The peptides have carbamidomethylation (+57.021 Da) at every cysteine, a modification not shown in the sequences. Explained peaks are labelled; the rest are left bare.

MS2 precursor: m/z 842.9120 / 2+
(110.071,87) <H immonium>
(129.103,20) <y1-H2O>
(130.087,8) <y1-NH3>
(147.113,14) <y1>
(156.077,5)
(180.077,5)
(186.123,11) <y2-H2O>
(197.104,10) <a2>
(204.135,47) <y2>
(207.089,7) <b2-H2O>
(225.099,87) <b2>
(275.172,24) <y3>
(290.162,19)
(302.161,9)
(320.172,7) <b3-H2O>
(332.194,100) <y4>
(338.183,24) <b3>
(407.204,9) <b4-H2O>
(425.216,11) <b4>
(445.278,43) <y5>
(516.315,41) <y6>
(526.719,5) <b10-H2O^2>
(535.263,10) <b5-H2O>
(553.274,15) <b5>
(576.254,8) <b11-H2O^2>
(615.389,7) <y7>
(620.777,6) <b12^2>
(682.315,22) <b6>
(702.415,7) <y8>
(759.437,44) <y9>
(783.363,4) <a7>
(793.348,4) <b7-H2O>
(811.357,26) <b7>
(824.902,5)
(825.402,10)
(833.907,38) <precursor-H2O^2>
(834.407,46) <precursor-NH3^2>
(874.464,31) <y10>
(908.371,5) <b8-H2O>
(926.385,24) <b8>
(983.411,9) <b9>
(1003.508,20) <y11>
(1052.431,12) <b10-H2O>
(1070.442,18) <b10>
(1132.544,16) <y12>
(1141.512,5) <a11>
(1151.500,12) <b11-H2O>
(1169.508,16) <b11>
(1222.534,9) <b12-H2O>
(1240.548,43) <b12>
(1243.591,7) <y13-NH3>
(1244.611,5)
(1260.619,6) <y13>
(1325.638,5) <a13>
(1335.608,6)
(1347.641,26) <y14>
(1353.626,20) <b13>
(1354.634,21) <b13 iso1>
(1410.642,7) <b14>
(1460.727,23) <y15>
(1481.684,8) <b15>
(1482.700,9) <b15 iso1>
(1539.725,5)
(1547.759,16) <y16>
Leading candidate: HSLSQEEN[+0.9840]GSVAIGAGK
Assignment confidence: confident, 99%
Modifications: deamidation on N8
Molecular formula: C69H113N21O28
Calculated mass: 1683.8064 Da
Matched intensity: 94%
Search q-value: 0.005
Source protein: pancreatic elastase II (ela2l, Q7SZ51)
Taxon: Danio rerio

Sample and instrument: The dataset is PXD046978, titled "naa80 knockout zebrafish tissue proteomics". Taxonomy: Danio rerio. Sample details: material: gut; genotype: wild type. enzyme=trypsin. Precursors were fragmented using HCD; instrument: Orbitrap Exploris 480.